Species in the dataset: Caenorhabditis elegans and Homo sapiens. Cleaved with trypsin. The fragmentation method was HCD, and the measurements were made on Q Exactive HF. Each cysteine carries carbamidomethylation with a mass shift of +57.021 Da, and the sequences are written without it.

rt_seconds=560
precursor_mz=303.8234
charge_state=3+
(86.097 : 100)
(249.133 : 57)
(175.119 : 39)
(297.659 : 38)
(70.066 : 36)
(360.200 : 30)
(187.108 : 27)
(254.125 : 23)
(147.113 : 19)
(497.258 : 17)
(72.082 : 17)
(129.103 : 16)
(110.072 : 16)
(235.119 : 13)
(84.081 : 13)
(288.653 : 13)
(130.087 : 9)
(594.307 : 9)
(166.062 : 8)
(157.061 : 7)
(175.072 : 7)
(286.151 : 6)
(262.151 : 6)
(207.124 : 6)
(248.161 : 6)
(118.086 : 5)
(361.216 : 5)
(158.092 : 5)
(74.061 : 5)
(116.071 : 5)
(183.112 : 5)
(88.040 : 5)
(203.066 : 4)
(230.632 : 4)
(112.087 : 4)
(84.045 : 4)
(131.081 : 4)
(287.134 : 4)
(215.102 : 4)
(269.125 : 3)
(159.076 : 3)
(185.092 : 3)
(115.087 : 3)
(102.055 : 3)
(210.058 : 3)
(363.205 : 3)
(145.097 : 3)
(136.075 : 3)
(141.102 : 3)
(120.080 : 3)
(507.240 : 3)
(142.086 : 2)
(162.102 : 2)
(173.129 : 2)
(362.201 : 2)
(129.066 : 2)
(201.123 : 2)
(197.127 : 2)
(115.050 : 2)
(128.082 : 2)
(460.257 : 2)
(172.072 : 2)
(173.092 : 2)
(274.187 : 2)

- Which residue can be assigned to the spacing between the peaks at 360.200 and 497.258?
  The residue matching the gap of 137.058 is histidine (H), residue mass 137.059.

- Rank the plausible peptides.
  LSDPHGQR
Assignment confidence: 98%
Close rivals: none

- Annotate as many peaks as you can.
  y(1) at 175.12 | y(3) at 360.20 | y(4) at 497.26 | y(4)++ at 249.13 | y(5) at 594.31 | y(5)++ at 297.66 | b(2) at 201.12 | y(1)-NH3 at 158.09 | y(2)-NH3 at 286.15 | b(2)-H2O at 183.11 | a(2) at 173.13 | internal SD-CO at 175.07 | internal SD at 203.07 | internal PH-CO at 207.12 | internal PH at 235.12 | immonium P at 70.07 | immonium Q-NH3 at 84.05 | immonium L/I at 86.10 | immonium D at 88.04 | immonium H at 110.07 | immonium R-NH3 at 112.09

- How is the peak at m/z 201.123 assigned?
  The peak at m/z 201.123 is the ion b(2), which here means the first 2 residues (LS), charge 1+.